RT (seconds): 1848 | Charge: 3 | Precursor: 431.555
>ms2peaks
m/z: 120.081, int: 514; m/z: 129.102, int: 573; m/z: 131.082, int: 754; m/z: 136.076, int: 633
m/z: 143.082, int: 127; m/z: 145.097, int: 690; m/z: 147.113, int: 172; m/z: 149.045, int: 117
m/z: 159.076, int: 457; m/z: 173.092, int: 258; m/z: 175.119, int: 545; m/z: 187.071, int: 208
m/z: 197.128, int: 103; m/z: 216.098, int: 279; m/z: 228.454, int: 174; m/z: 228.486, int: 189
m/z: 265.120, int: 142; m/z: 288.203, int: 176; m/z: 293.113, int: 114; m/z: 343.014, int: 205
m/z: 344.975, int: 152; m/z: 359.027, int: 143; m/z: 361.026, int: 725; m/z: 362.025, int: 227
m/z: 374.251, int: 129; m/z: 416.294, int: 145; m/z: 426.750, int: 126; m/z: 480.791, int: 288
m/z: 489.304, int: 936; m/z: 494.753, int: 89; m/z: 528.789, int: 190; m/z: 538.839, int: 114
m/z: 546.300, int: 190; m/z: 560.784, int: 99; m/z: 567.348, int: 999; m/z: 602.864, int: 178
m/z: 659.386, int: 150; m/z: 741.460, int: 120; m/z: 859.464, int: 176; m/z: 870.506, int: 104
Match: TAGEEEM[Oxidation]IKIR
P(correct): 90%
Alternative assignments: none in contention
Modified residues: oxidation on M7
Calculated monoisotopic mass: 1291.6442 Da
Bond coverage: 4 of 10
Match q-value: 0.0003
Protein: Protein FRG1 (FRG1, Q14331)
Protein's organism: Homo sapiens
Neutral mass: 1291.643 Da
Ion assignments: 175.119 -> y1, 288.203 -> y2, 416.294 -> y3, 560.784 -> y9++, 173.092 -> b2, 659.386 -> y5-NH3, 741.460 -> y6-CH4SO, 870.506 -> y7-CH4SO, 528.789 -> y9-CH4SO++, 145.097 -> a2

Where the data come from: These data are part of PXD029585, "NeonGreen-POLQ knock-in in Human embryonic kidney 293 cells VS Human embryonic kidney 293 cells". Taxonomy: Homo sapiens. Sample conditions: strain: HEK-293T; material: nuclear extract; extract: mNeonGreen-Trap immunoprecipitation. The protein sample was treated with trypsin for digestion. Tandem mass spectra were obtained on Orbitrap Exploris 480 by means of HCD fragmentation.